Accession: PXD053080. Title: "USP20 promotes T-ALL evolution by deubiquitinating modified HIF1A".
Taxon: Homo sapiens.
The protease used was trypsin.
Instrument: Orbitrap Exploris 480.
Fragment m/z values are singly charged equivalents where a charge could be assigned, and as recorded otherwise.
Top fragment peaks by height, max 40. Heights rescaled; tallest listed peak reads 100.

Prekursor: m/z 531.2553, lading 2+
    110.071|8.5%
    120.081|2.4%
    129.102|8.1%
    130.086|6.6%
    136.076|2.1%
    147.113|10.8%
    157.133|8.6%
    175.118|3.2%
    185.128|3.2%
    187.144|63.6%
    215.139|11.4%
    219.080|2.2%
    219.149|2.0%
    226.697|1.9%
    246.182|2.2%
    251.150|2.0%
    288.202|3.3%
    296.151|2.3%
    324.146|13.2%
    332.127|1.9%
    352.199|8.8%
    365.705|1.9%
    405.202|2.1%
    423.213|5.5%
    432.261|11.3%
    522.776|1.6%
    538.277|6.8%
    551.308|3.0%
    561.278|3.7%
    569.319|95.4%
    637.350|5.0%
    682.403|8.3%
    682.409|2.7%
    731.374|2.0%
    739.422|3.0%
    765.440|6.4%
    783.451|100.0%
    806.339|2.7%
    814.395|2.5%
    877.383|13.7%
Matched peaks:
| m/z | ion |
|---|---|
| 175.12 | y1 |
| 288.20 | y2 |
| 806.34 | y6 |
| 877.38 | y7 |
| 185.13 | b2 |
| 157.13 | a2 |
Top hit: AIADC(cam)ENIR
Confidence: 0.90
Also possible: -
PTMs: carbamidomethylation on C5
Monoisotopic mass: 1060.4971 Da
Explained intensity: 8%
Backbone bonds with an ion: 4 of 8
From protein: GrpE protein homolog 2, mitochondrial (GRPEL2, Q8TAA5)
Location: 83-91